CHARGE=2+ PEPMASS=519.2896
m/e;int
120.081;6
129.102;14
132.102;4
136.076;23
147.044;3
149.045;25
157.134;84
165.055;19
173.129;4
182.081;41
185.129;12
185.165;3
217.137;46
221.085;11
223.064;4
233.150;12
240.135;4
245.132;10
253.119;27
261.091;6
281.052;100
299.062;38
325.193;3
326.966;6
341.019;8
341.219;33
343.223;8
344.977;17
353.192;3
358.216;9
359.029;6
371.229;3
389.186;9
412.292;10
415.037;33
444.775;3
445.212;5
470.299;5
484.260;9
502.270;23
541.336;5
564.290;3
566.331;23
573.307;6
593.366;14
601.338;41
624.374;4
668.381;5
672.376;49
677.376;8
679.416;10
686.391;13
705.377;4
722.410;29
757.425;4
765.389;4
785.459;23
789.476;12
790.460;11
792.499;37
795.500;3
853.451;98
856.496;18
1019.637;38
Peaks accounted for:
182.081 → y1 +Y
253.119 → y2 +A
593.366 → y5 +KLV
722.410 → y6 +E
853.451 → y7 +M
185.129 → b2 +AI
445.212 → b4 +ME
573.307 → b5 +K
686.391 → b6 +L
785.459 → b7 +V
856.496 → b8 +A
705.377 → y6-NH3
353.192 → y6-NH3++
668.381 → b6-H2O
157.134 → a2
371.229 → int. EKL
389.186 → int. MEK
412.292 → int. KLVA
470.299 → int. EKLV
502.270 → int. IMEK
136.076 → Imm-Y
ID: AIMEKLVAY
Confidence: 0.99
Modified residues: none; Elemental formula: C48H80N10O13S; Precursor error: +1.9 ppm; Explained intensity: 39%; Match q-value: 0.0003; From protein: Aromatic-L-amino-acid decarboxylase (DDC, P20711); Residues whose order the peaks leave open: A1-I2

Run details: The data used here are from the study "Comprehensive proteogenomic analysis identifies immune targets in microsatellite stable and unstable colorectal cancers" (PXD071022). The sample material stems from Homo sapiens. Experimental condition: material: primary tumor tissue (colon); clinical group: colorectal adenocarcinoma; extract: HLA class I peptides (W6/32 immunoprecipitation). These are peptides measured without any protease digest. The peptides were measured on Orbitrap Ascend.